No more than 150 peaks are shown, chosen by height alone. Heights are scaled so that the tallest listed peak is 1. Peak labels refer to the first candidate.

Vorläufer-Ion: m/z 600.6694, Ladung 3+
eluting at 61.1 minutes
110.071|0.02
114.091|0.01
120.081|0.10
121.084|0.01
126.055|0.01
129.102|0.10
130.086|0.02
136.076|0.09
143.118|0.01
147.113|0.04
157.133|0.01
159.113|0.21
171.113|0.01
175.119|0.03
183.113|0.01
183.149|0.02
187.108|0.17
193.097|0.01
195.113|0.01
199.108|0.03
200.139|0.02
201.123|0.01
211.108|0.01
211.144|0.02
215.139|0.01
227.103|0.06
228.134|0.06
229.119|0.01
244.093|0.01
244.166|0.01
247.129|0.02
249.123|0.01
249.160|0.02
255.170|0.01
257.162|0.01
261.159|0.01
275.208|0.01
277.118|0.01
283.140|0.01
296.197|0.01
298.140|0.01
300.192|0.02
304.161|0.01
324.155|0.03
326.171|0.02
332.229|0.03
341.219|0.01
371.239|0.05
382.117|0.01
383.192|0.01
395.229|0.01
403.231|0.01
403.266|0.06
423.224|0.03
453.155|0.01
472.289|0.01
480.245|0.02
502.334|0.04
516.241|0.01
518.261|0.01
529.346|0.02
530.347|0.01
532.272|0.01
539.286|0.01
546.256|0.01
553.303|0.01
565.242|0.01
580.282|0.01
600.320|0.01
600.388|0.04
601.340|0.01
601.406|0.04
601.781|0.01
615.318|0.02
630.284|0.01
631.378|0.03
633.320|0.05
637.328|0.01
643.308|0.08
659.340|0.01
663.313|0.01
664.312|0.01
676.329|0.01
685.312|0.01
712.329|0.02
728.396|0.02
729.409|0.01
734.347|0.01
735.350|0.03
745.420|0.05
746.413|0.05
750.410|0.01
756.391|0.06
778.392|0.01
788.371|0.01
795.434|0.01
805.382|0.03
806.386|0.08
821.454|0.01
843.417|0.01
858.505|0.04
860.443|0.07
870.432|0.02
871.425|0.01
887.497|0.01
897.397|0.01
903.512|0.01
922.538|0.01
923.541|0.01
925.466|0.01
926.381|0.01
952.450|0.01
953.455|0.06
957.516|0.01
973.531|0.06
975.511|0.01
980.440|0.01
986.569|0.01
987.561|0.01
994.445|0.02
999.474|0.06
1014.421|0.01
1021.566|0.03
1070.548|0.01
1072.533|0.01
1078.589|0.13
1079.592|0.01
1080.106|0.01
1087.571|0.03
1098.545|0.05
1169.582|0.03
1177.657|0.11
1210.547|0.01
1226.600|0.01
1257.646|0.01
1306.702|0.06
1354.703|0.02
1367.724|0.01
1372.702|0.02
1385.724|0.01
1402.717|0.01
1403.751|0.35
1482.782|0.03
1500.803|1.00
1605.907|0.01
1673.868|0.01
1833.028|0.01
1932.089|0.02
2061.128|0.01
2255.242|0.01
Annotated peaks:
mz,ion
129.102,y1-H2O
130.086,y1-NH3
136.076,imm. Y
143.118,internal VA-CO
147.113,y1
159.113,a2
171.113,internal VA
183.149,internal IP-CO
187.108,b2
195.113,internal PP
199.108,internal PE-CO
200.139,internal IN-CO
201.123,internal EV-CO
211.108,internal EV-H2O
211.144,internal IP
227.103,internal PE
228.134,internal IN
229.119,internal EV
244.093,internal NE
257.162,internal AGK
275.208,y2
300.192,b3
324.155,internal PPE
326.171,internal PEV
332.229,y3
383.192,internal PEVG
403.266,y4
423.224,internal PPEV
480.245,internal PPEVG
502.334,y5
546.256,internal PEVGY
631.378,y6
643.308,internal PPEVGY
659.340,internal PEVGYI
728.396,y7-NH3
745.420,y7
858.505,y8
1021.566,y9
1078.589,y10
1079.592,y10 isotope
1177.657,y11
1306.702,y12
1403.751,y13
1482.782,y14-H2O
1500.803,y14
Top candidate: SVIPPEVGYINEVAGKK [99%]
PTMs: none; Explained intensity: 63%; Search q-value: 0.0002; Peptide ends: one end was not made by the enzyme; Order taken from the database: S1-V2

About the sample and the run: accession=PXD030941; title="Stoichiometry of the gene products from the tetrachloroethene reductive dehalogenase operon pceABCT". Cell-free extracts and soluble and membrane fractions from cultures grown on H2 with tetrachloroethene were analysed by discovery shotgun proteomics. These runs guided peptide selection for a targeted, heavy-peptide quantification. Proteolysis: trypsin. MS used: Orbitrap Exploris 480.